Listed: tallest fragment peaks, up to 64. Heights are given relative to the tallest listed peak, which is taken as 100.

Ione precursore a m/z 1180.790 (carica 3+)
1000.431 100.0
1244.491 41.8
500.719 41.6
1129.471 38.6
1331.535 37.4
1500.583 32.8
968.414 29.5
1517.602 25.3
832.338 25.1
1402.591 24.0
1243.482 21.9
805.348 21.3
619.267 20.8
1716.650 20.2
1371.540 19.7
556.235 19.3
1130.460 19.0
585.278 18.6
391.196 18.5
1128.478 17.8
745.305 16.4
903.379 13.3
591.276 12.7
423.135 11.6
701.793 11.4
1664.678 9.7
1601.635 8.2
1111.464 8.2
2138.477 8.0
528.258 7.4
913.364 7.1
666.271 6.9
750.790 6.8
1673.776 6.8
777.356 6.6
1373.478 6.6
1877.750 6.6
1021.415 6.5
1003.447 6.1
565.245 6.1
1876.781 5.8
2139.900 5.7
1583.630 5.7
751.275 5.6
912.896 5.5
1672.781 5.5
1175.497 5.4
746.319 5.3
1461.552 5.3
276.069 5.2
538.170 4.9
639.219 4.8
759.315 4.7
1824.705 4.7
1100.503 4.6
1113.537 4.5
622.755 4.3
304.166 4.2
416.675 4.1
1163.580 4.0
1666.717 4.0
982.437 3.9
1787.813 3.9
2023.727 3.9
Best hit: C[Carbamidomethyl]IPQ[Ammonia-loss]HWYC[Carbamidomethyl]DQETDC[Carbamidomethyl]FDASDEPASC[Carbamidomethyl]GHSER, 70%
Observed mass: 3539.348 Da
Ion assignments: 276.069 C[Carbamidomethyl]D internal | 304.166 y2 | 391.196 y3 | 416.675 y7²⁺ | 423.135 DC[Carbamidomethyl]F internal | 500.719 y9²⁺ | 528.258 y4 | 556.235 y10-H2O²⁺ | 565.245 y10²⁺ | 585.278 y5 | 591.276 a5 | 619.267 b5 | 622.755 y11²⁺ | 666.271 y12²⁺ | 701.793 y13²⁺ | 745.305 y6 | 750.790 b11²⁺ | 759.315 y14²⁺ | 777.356 a6 | 805.348 b6 | 832.338 y7 | 903.379 y8 | 968.414 b7 | 982.437 y9-H2O | 1000.431 y9 | 1111.464 y10-H2O | 1129.471 y10 | 1243.482 b9 | 1244.491 y11 | 1331.535 y12 | 1371.540 b10 | 1402.591 y13 | 1461.552 y24²⁺ | 1500.583 b11 | 1517.602 y14 | 1583.630 b12-H2O | 1601.635 b12 | 1664.678 y15 | 1716.650 b13 | 1824.705 y16 | 2023.727 b15

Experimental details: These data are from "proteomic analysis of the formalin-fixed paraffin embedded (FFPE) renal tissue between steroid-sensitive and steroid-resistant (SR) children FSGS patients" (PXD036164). The sample is from Homo sapiens. Experimental condition: material: kidney biopsy, formalin-fixed paraffin-embedded; clinical group: focal segmental glomerulosclerosis (children). Proteins were cut into peptides with trypsin. Fragmentation by HCD; spectra measured on Q Exactive HF.